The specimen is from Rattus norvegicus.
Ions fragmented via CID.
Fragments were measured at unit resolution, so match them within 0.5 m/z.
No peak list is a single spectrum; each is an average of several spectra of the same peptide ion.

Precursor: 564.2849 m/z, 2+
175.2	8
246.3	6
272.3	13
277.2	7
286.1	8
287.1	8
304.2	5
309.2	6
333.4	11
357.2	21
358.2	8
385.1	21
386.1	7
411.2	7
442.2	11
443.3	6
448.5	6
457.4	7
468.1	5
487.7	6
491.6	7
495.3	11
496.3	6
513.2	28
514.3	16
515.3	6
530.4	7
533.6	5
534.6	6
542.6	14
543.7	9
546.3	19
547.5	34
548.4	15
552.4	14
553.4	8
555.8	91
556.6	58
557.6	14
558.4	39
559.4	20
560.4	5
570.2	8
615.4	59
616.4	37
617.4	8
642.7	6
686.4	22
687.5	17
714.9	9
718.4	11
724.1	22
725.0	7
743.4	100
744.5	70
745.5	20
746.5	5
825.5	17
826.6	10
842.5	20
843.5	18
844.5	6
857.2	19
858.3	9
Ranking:
1. GPMVGAGPGAGTR [99%]
Explained intensity: 38%
Stretches of unproven order: G1-M3, P8-A10, G11-T12
Fragment ions:
mz,ion
743.4,y9
615.4,y7
558.4,y6
513.2,b6
686.4,y8
385.1,b4
357.2,a4
842.5,y10
825.5,y10-17
552.4,b7-18
333.4,y3
442.2,b5
495.3,b6-18
826.6,y10-17 iso1
570.2,b7
286.1,b3
175.2,y1
386.1,b4 iso1